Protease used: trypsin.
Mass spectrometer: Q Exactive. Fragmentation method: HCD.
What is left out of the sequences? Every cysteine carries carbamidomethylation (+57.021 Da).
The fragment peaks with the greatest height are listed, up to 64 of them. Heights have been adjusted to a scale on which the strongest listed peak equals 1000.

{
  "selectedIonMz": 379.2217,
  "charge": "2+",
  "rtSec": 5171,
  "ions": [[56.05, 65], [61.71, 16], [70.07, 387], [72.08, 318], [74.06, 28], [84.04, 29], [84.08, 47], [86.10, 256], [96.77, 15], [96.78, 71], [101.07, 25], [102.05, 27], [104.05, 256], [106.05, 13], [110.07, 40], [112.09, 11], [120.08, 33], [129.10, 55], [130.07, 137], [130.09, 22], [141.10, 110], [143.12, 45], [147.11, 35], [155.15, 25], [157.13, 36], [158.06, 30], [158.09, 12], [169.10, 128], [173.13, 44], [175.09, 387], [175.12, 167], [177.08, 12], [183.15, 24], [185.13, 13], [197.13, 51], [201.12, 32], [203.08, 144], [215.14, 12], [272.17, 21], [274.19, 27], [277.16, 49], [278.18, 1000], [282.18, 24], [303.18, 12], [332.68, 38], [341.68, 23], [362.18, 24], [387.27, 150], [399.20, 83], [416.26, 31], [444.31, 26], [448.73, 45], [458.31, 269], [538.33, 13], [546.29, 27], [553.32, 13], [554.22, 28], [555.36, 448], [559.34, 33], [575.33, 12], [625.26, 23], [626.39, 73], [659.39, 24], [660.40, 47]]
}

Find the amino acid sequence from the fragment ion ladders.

From precursor m/z 379.2217 and charge 2+, the neutral mass comes to 756.429 Da.

We read the y series from the C-terminus, starting from water plus a proton (19.018):
y1 175.12: +156.10 = R
y2 274.19: +99.07 = V
y3 387.27: +113.08 = L/I
y4 458.31: +71.04 = A
y5 555.36: +97.05 = P
y6 626.39: +71.03 = A
From the final y ion to the full peptide (MH+): 131.05 = M

Peptide: MAPALVR | calculated mass: 756.432 Da. The mass differences alone cannot distinguish L from I.

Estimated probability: 0.99
Annotation: 175.12 [y1] | 274.19 [y2] | 387.27 [y3] | 458.31 [y4] | 555.36 [y5] | 278.18 [y5^2+] | 626.39 [y6] | 203.08 [b2] | 158.09 [y1-NH3] | 538.33 [y5-NH3] | 175.09 [a2] | 141.10 [AP-CO internal] | 157.13 [AL-CO internal] | 169.10 [AP internal] | 185.13 [AL internal] | 282.18 [PAL internal] | 70.07 [imm. P] | 72.08 [imm. V] | 86.10 [imm. L/I] | 104.05 [imm. M] | 112.09 [imm. R-NH3]